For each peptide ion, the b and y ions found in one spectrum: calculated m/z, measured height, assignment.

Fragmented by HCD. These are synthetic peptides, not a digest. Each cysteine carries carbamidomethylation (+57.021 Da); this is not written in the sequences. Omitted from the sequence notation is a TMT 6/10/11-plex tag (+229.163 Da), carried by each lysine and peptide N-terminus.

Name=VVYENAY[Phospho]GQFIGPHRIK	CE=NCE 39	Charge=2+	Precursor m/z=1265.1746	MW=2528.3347
Product m/z  Relative (%)  Annotation
329.239  100.0  b1
376.276  37.0  y1
428.307  69.0  b2
489.360  17.0  y2
591.370  29.0  b3
645.461  5.0  y3
720.413  28.0  b4
834.456  24.0  b5
879.573  11.0  y5
905.493  14.0  b6
936.594  24.0  y6
1049.678  7.0  y7
1148.523  5.0  b7
1196.747  7.0  y8
1381.827  6.0  y10

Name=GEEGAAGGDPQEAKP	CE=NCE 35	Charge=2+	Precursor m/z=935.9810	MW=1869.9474
Product m/z  Relative (%)  Annotation
287.192  3.0  b1
416.234  11.0  b2
473.328  15.0  y2
544.366  13.0  y3
545.277  15.0  b3
602.298  6.0  b4
744.373  12.0  b6
801.394  5.0  b7
858.415  6.0  b8
878.449  66.0  b14++
898.520  59.0  y6
973.442  100.0  b9
1127.589  3.0  y9
1326.685  2.0  y12
1327.596  8.0  b12
1398.633  6.0  b13

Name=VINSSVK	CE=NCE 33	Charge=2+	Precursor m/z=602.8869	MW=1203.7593
Product m/z  Relative (%)  Annotation
329.239  100.0  b1
376.276  50.0  y1
442.323  54.0  b2
475.344  13.0  y2
556.366  24.0  b3
562.376  25.0  y3
643.398  17.0  b4
649.408  28.0  y4
730.430  15.0  b5
763.451  63.0  y5
829.498  15.0  b6
876.535  92.0  y6

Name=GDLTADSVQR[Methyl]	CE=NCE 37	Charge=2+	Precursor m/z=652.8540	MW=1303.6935
Product m/z  Relative (%)  Annotation
189.135  76.0  y1
287.192  10.0  b1
317.193  5.0  y2
402.219  70.0  b2
416.262  3.0  y3
503.294  100.0  y4
515.303  26.0  b3
616.350  28.0  b4
618.321  7.0  y5
687.387  14.0  b5
689.358  11.0  y6
790.405  13.0  y7
802.414  70.0  b6
889.446  39.0  b7
903.489  27.0  y8
988.515  17.0  b8
1018.516  5.0  y9
1116.573  10.0  b9

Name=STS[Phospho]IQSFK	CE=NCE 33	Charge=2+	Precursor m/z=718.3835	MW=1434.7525
Product m/z  Relative (%)  Annotation
317.202  76.0  b1
376.276  100.0  y1
418.250  50.0  b2
523.344  46.0  y2
610.376  94.0  y3
738.435  74.0  y4
826.391  8.0  b5
851.519  50.0  y5

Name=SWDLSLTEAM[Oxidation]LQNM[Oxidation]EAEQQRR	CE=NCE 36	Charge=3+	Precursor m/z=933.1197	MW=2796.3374
Product m/z  Relative (%)  Annotation
175.119  49.2  y1
294.172  25.4  y4++
317.202  36.5  b1
331.220  4.8  y2
358.694  4.8  y5++
394.212  31.7  y6++
458.733  7.9  y7++
459.279  3.2  y3
503.282  12.7  b2
587.337  7.9  y4
618.308  100.0  b3
716.380  1.6  y5
731.393  38.1  b4
787.417  14.3  y6
818.425  49.2  b5
916.460  4.8  y7
931.509  39.7  b6
1032.556  23.8  b7
1161.599  30.2  b8
1232.636  28.6  b9
1379.671  6.3  b10
1492.755  4.8  b11

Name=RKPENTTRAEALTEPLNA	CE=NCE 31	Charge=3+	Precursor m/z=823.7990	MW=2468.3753
Product m/z  Relative (%)  Annotation
204.098  27.0  y2
317.182  3.0  y3
372.268  3.0  b2++
386.271  1.0  b1
414.235  29.0  y4
485.316  6.0  b4++
542.337  1.0  b5++
543.277  1.0  y5
643.385  5.0  b7++
721.436  3.0  b8++
821.475  7.0  b10++
856.994  4.0  b11++
913.536  8.0  b12++
964.060  8.0  b13++
1028.581  100.0  b14++
1077.108  3.0  b15++
1133.650  32.0  b16++

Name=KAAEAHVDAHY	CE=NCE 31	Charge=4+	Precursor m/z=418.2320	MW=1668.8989
Product m/z  Relative (%)  Annotation
182.081  17.0  y1
294.218  2.0  b1++
319.140  13.0  y2
329.736  4.0  b2++
356.219  14.0  b6+++
365.255  16.0  b3++
371.169  7.0  y6++
389.241  2.0  b7+++
390.177  9.0  y3
406.688  4.0  y7++
427.584  66.0  b8+++
429.776  100.0  b4++
465.295  97.0  b5++
496.949  3.0  b10+++
505.204  12.0  y4
533.824  34.0  b6++
583.358  5.0  b7++
587.428  1.0  b1
604.273  16.0  y5
640.872  46.0  b8++
676.390  12.0  b9++
741.331  3.0  y6
858.545  7.0  b4
929.582  10.0  b5

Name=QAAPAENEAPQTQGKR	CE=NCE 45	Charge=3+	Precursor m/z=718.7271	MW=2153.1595
Product m/z  Relative (%)  Annotation
175.119  38.0  y1
358.229  66.0  b1
359.232  8.0  y4++
429.266  77.0  b2
500.303  100.0  b3
522.312  12.0  y7++
557.830  8.0  y8++
589.398  6.0  y3
597.356  6.0  b4
668.393  28.0  b5
679.373  4.0  y10++
797.435  25.0  b6
818.505  6.0  y5
827.939  6.0  y13++
911.478  14.0  b7
946.563  4.0  y6
1040.521  9.0  b8
1043.616  36.0  y7
1114.653  14.0  y8
1243.696  3.0  y9
1357.739  4.0  y10
1486.781  3.0  y11
1557.818  3.0  y12
1654.871  5.0  y13

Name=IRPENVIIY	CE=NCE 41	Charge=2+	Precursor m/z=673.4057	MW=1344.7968
Product m/z  Relative (%)  Annotation
182.081  11.0  y1
295.165  8.0  y2
343.254  6.0  b1
363.229  30.0  b4++
420.250  100.0  b5++
469.785  46.0  b6++
499.355  11.0  b2
526.327  22.0  b7++
725.451  15.0  b4
839.494  67.0  b5
938.562  51.0  b6
1051.646  18.0  b7

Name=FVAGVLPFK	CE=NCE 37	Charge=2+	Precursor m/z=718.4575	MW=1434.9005
Product m/z  Relative (%)  Annotation
376.276  32.0  y1
377.239  43.0  b1
476.307  41.0  b2
523.344  4.0  y2
547.344  20.0  b3
604.366  27.0  b4
620.397  100.0  y3
703.434  41.0  b5
733.481  30.0  y4
816.518  41.0  b6
832.549  4.0  y5
889.571  15.0  y6
960.608  24.0  y7
1059.676  10.0  y8
1060.639  4.0  b8

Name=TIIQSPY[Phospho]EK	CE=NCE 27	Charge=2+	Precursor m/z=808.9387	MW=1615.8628
Product m/z  Relative (%)  Annotation
331.218  66.0  b1
376.276  72.0  y1
423.204  5.0  y4++
444.302  100.0  b2
505.318  10.0  y2
557.386  88.0  b3
685.445  97.0  b4
772.477  72.0  b5
845.401  77.0  y4
932.433  63.0  y5
1060.491  5.0  y6
1173.575  22.0  y7
1286.660  9.0  y8

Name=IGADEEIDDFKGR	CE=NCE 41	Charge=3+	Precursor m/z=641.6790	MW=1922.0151
Product m/z  Relative (%)  Annotation
175.119  28.0  y1
232.140  13.0  y2
295.203  5.0  y3++
343.254  35.0  b1
368.737  100.0  y4++
400.276  19.0  b2
426.250  72.0  y5++
471.313  18.0  b3
483.764  5.0  y6++
540.306  15.0  y7++
586.340  91.0  b4
589.398  3.0  y3
604.827  8.0  y8++
669.349  18.0  y9++
715.382  45.0  b5
726.862  3.0  y10++
736.467  21.0  y4
762.381  2.0  y11++
790.891  14.0  y12++
844.425  47.0  b6
846.448  8.0  b11++
851.494  14.0  y5
874.959  8.0  b12++
957.509  4.0  b7
966.521  11.0  y6
1072.536  13.0  b8
1079.605  7.0  y7
1187.563  15.0  b9
1208.647  5.0  y8
1334.631  2.0  b10
1337.690  4.0  y9
1452.717  3.0  y10
1580.775  5.0  y12

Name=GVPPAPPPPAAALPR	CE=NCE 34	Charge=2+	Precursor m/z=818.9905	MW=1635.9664
Product m/z  Relative (%)  Annotation
175.119  7.0  y1
272.172  5.0  y2
287.192  23.0  b1
385.256  5.0  y3
386.260  100.0  b2
396.740  6.0  y8++
445.266  6.0  y9++
483.313  8.0  b3
493.793  24.0  y10++
527.330  2.0  y5
626.364  80.0  y13++
651.403  24.0  b5
792.473  5.0  y8
889.525  11.0  y9
986.578  46.0  y10
1057.615  6.0  y11
1154.668  17.0  y12
1251.721  88.0  y13
1252.725  36.0  b12